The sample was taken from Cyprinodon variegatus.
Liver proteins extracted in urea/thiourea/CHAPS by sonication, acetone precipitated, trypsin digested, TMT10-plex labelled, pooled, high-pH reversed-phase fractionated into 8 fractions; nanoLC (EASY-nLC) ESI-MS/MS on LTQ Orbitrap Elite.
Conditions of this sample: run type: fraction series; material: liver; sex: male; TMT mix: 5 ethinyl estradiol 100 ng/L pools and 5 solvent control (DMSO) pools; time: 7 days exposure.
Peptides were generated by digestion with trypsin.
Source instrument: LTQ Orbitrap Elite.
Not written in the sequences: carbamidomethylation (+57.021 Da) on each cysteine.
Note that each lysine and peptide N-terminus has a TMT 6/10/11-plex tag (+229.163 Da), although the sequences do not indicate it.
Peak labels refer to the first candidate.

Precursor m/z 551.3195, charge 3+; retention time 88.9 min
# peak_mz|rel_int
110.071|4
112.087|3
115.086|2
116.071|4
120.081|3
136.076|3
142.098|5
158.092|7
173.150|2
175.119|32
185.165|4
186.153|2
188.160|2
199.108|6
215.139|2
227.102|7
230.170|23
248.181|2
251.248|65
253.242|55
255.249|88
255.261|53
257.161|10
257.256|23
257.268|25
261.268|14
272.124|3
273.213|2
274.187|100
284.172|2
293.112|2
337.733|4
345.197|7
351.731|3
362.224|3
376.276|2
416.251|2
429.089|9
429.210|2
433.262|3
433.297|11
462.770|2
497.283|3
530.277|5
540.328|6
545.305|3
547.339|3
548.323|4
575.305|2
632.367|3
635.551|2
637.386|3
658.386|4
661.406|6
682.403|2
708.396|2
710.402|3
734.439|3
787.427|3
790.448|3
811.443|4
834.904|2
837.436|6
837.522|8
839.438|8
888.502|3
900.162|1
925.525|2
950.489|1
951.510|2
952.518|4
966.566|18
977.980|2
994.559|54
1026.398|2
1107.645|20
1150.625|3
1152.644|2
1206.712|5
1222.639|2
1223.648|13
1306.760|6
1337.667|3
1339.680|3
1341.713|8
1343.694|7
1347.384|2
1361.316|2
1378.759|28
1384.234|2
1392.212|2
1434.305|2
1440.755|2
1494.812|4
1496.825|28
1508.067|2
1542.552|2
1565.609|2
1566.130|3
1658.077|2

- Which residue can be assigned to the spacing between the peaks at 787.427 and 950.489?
  A difference of 163.062 is observed; it matches tyrosine (Y), residue mass 163.063.

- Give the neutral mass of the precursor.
  Take the m/z, subtract 1.00728, multiply what remains by 3, and you get 1650.937 Da.

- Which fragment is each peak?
  imm R-NH3 112.087, imm Y 136.076, y1-NH3 158.092, y1 175.119, whole tag 230.170, y2-NH3 257.161, internal VGD 272.124, y2 274.187, b1 345.197, b2 2+ 351.731, y4-NH3 429.210, b3 2+ 433.262, y5 545.305, b7 2+ 632.367, y6 658.386, y7 787.427, a3 837.522, y8 950.489, a4 966.566, b4 994.559, b5 1107.645, b6 1206.712, b8 1378.759

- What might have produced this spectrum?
    DKYEIVGDVR	confident

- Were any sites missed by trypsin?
  Number missed: 1, directly after K2.

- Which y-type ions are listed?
  y1, y2, y5, y6, y7 and y8.